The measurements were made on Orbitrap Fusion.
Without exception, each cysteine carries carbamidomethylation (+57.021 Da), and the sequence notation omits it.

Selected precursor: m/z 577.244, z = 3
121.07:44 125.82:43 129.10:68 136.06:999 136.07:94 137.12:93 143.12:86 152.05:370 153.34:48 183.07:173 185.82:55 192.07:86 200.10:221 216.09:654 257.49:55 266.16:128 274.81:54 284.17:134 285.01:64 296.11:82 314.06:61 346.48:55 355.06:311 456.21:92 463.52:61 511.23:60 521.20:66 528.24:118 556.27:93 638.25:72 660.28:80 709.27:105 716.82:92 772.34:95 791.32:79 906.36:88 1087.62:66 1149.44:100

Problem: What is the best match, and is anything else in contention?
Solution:
1. AQLGINEDHS[+79.9663]EGDEK[+8.0142] | 0.99

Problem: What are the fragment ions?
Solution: y(1)-H2O at 137.12; b(2)-NH3 at 183.07; b(2) at 200.10; y(2)-H2O at 266.16; y(2) at 284.17; y(4) at 456.21; y(12)-H3PO4++ at 660.28; y(12)++ at 709.27; y(13)-H3PO4++ at 716.82; y(7)-H3PO4 at 791.32; y(8)-H3PO4 at 906.36; y(10)-H3PO4 at 1149.44

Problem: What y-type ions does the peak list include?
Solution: y2, y4 and y12.

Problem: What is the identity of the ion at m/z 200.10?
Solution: m/z 200.10 = b(2); the first 2 residues (AQ), charge 1+.